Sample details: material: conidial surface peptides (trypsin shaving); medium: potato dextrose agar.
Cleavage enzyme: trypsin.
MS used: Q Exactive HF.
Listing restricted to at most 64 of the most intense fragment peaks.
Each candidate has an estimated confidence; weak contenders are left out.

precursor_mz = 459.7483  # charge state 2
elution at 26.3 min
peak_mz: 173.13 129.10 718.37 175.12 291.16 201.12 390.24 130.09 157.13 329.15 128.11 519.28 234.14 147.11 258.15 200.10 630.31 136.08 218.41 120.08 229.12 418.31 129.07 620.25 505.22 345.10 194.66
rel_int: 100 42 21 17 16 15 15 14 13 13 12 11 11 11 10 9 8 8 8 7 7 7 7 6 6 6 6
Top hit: SIAQEVGSK
Match probability: 99%
Molecular formula: C38H67N11O15 | Monoisotopic mass: 917.4818 Da | Precursor error: +0.3 ppm | Cleavages seen: 6 of 8 | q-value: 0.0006 | Neutral mass: 917.482 Da
Fragment annotation:
  173.13 a2
  129.10 y1-H2O
  718.37 y7
  291.16 y3
  201.12 b2
  390.24 y4
  130.09 y1-NH3
  329.15 internal-AQE
  519.28 y5
  234.14 y2
  147.11 y1
  200.10 internal-AQ
  630.31 y6-NH3
  229.12 internal-EV